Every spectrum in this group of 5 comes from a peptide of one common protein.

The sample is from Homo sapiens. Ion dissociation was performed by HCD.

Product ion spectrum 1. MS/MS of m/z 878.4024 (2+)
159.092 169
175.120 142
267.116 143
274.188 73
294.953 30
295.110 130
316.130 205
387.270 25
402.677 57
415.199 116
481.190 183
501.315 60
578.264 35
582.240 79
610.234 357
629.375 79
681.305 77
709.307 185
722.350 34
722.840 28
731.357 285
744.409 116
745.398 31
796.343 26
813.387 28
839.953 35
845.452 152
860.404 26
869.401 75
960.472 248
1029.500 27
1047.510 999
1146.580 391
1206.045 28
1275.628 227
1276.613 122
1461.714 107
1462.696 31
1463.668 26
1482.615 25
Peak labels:
y1 +R	175.12
y2 +V	274.19
y3 +L	387.27
y4 +N	501.32
y5 +Q	629.38
y6 +D	744.41
y7 +T	845.45
y8 +D	960.47
y9 +S	1047.51
y10 +V	1146.58
y11 +E	1275.63
y12 +W	1461.71
y12^2+	731.36
b2 +MY	295.11
b3 +W	481.19
b4 +E	610.23
b5 +V	709.31
b6 +S	796.34
b12	1482.62
y9-18	1029.50
y12-18^2+	722.35
y12-17^2+	722.84
a2	267.12
a4	582.24
a5	681.31
prec-18^2+	869.40
int(WE)	316.13
int(WEV)	415.20
int(YWEV)	578.26
immonium W	159.09
Sequences that fit: {"MYWEVSDTDQNLVR": "99%"}

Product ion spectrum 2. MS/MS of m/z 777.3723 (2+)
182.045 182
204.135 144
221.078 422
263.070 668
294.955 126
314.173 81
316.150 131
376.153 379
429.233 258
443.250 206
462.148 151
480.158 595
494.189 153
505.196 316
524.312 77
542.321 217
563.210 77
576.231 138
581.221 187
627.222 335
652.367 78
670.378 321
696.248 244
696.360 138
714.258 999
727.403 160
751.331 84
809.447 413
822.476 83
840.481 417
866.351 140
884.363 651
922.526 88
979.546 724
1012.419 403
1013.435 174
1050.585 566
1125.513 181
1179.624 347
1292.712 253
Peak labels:
y2 +SD	221.08
y5 +SGD	480.16
y6 +F	627.22
y7 +S	714.26
y9 +GL	884.36
y10 +Q	1012.42
y11 +L	1125.51
b3 +VSE	316.15
b4 +L	429.23
b5 +L	542.32
b6 +Q	670.38
b7 +G	727.40
b8 +L	840.48
y5-18	462.15
y7-18	696.25
y9-18	866.35
b5-18	524.31
b6-18	652.37
b8-18	822.48
int(SELL)	443.25
Sequences that fit: {"VSELLQGLSFSGDSD": "99%"}

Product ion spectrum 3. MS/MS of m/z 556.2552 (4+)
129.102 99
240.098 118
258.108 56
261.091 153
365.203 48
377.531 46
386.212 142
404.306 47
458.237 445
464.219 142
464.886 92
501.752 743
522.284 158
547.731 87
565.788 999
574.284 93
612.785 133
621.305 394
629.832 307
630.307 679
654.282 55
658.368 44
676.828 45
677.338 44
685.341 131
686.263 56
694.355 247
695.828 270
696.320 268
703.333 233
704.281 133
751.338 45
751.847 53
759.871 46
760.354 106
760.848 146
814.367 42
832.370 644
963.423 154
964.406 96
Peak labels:
y3 +PNR	386.21
y6 +SGK	658.37
y7^2+ +A	365.20
y9^2+ +GE	458.24
y10^2+ +S	501.75
y11^2+ +Q	565.79
y11^3+	377.53
y12^2+ +E	630.31
y13^2+ +M	695.83
y13^3+	464.22
y14^2+ +E	760.35
b5	574.28
b6 +E	703.33
b7 +E	832.37
b8 +M	963.42
b11^2+ +EQS	654.28
y12-18^2+	621.31
y14-18^2+	751.34
y14-17^2+	751.85
b7-18	814.37
int(QE-18)	240.10
int(QE)	258.11
int(EM)	261.09
Sequences that fit: {"KQETSEEMEQSGEASGKPNR": "99%"}

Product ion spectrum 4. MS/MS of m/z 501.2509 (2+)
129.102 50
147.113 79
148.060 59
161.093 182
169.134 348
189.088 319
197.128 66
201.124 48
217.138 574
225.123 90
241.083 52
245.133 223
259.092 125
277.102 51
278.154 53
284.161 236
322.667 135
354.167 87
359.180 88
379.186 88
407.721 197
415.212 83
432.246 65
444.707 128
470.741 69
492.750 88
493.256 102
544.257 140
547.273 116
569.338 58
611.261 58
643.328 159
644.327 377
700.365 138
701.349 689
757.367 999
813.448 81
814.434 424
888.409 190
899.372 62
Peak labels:
y1 +K	147.11
y2 +M	278.15
y3 +H	415.21
y4 +E	544.26
y5 +V	643.33
y6 +N	757.37
y6^2+	379.19
y7 +M	888.41
y7^2+	444.71
b2 +LM	245.13
b3 +N	359.18
y1-18	129.10
b6-17^2+	354.17
a2	217.14
Sequences that fit: {"LMNVEHMK": "99%"}

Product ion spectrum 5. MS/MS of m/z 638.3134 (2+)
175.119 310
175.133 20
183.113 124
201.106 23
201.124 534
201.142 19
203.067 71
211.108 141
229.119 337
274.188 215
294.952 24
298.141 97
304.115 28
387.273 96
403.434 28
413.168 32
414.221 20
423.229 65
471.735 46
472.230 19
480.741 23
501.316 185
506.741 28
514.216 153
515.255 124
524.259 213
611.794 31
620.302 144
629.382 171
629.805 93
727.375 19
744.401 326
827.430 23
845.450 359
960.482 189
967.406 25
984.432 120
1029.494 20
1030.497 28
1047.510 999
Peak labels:
y1 +R	175.12
y2 +V	274.19
y3 +L	387.27
y4 +N	501.32
y6 +DQ	744.40
y7 +T	845.45
y7^2+	423.23
y8 +D	960.48
y8^2+	480.74
y9 +S	1047.51
y9^2+	524.26
b2 +EV	229.12
y6-17	727.38
y7-18^2+	414.22
y8-18^2+	471.74
y8-17^2+	472.23
y9-18	1029.49
y9-18^2+	515.26
b2-18	211.11
b3-18	298.14
b4-18	413.17
b5-18	514.22
b9-18	984.43
a2	201.12
prec-17^2+	629.81
int(SD)	203.07
int(SDT)	304.12
Sequences that fit: {"EVSDTDQNLVR": "99%"}

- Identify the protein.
  PiggyBac transposable element-derived protein 1 (PGBD1, Q96JS3).

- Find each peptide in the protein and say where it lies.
  KQETSEEMEQSGEASGKPNR (271-290), VSELLQGLSFSGDSD (350-364), MYWEVSDTDQNLVR (477-490), EVSDTDQNLVR (480-490), LMNVEHMK (660-667).

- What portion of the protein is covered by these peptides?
  57 of 809 residues; coverage 7%.